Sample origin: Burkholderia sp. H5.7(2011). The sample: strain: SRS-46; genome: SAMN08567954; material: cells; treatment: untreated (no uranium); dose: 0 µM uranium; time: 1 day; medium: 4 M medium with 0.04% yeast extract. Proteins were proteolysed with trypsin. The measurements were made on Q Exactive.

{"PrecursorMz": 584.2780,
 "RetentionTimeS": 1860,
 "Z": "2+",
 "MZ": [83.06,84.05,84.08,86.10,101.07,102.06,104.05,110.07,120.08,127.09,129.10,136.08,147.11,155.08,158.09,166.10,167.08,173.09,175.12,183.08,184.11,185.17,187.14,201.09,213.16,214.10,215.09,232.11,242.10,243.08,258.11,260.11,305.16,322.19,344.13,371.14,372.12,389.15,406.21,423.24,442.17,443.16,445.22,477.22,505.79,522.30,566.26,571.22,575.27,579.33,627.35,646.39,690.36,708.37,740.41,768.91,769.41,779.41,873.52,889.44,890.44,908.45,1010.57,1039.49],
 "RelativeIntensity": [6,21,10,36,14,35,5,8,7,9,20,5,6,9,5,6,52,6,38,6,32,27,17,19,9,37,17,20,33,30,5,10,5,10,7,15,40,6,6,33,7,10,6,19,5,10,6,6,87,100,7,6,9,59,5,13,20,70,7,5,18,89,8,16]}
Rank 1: QMEAEGVTFR
Confidence: 99%
PTMs: none
Calculated monoisotopic mass: 1166.5390 Da
Intensity explained: 67%
Bond coverage: 9 of 9
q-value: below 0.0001
Measured neutral mass: 1166.541 Da
Annotation:
mz,ion
579.33,y5
908.45,y8
575.27,precursor-H2O++
779.41,y7
708.37,y6
372.12,b3-NH3
175.12,y1
102.06,Imm-E
423.24,y3
242.10,b2-H2O
243.08,b2-NH3
84.05,Imm-E-H2O
232.11,a2
201.09,int. EA
890.44,y8-H2O
1039.49,y9
371.14,b3-H2O
101.07,a1
260.11,b2
443.16,b4-NH3
522.30,y4
322.19,y2
690.36,y6-H2O
120.08,Imm-F
442.17,b4-H2O
183.08,int. EA-H2O
406.21,y3-NH3
389.15,b3
173.09,int. EA-CO
571.22,b5-H2O
305.16,y2-NH3
258.11,int. AEG
104.05,Imm-M
158.09,y1-NH3